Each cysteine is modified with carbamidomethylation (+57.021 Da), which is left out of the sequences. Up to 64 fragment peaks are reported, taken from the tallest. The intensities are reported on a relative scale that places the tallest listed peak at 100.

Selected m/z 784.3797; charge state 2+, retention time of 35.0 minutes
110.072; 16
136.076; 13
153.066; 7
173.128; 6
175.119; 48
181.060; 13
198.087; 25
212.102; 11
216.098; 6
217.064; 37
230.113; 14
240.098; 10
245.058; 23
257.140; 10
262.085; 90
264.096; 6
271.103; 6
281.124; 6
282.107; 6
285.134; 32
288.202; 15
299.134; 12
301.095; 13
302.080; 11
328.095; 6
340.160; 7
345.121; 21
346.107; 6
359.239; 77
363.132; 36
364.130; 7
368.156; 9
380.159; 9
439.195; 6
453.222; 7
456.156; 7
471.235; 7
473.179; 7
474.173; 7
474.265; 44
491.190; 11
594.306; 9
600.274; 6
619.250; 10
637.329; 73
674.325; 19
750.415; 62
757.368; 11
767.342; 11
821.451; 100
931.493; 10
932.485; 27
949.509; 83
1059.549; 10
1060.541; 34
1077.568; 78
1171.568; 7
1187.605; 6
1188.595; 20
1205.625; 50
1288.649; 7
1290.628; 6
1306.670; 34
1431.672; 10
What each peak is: 175.119 = y1, 288.202 = y2, 359.239 = y3, 474.265 = y4, 637.329 = y5, 750.415 = y6, 821.451 = y7, 949.509 = y8, 1077.568 = y9, 1205.625 = y10, 1306.670 = y11, 262.085 = b2, 363.132 = b3, 491.190 = b4, 619.250 = b5, 931.493 = y8-H2O, 932.485 = y8-NH3, 1059.549 = y9-H2O, 1060.541 = y9-NH3, 1187.605 = y10-H2O, 1188.595 = y10-NH3, 594.306 = y10-H2O^2, 198.087 = b2-CH4SO, 245.058 = b2-NH3, 299.134 = b3-CH4SO, 345.121 = b3-H2O, 346.107 = b3-NH3, 473.179 = b4-H2O, 212.102 = TQ-H2O internal, 216.098 = NT internal, 230.113 = TQ internal, 136.076 = Y immonium
Leading candidate: M[Oxidation]NTQQQALYDALR (0.99)
Formula: C65H106N20O23S
Calculated monoisotopic mass: 1566.7460 Da
Bond coverage: 11 of 12
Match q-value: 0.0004
Observed mass: 1566.745 Da

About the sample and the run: Digestion enzyme: trypsin. Fragmentation was carried out by HCD, with Q Exactive as the instrument.